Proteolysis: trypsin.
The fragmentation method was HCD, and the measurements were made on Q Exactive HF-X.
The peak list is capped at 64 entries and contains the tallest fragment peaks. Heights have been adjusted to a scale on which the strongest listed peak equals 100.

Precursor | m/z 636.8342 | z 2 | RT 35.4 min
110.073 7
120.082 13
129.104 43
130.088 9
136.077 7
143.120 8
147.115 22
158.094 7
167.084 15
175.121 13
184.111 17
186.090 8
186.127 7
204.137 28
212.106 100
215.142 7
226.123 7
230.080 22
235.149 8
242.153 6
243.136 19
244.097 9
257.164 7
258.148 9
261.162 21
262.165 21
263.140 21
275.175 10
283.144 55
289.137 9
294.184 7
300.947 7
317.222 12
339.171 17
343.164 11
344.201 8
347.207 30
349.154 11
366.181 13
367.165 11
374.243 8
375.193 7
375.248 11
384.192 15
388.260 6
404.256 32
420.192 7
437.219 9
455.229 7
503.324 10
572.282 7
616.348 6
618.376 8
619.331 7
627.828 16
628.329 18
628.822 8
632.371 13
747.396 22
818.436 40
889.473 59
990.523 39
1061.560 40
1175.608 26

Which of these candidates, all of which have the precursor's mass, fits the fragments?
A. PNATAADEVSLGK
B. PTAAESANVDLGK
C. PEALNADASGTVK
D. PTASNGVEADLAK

Best fit: A

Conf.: high, 99%
Ions assigned:
* 147.115 = y1
* 204.137 = y2
* 317.222 = y3
* 404.256 = y4
* 503.324 = y5
* 632.371 = y6
* 747.396 = y7
* 818.436 = y8
* 889.473 = y9
* 990.523 = y10
* 1061.560 = y11
* 1175.608 = y12
* 212.106 = b2
* 283.144 = b3
* 384.192 = b4
* 455.229 = b5
* 129.104 = y1-H2O
* 130.088 = y1-NH3
* 186.127 = y2-H2O
* 366.181 = b4-H2O
* 367.165 = b4-NH3
* 437.219 = b5-H2O
* 184.111 = a2
* 627.828 = precursor-H2O++
* 158.094 = internal NA-CO
* 186.090 = internal NA
* 258.148 = internal SLG
* 628.329 = precursor-H2O++ iso1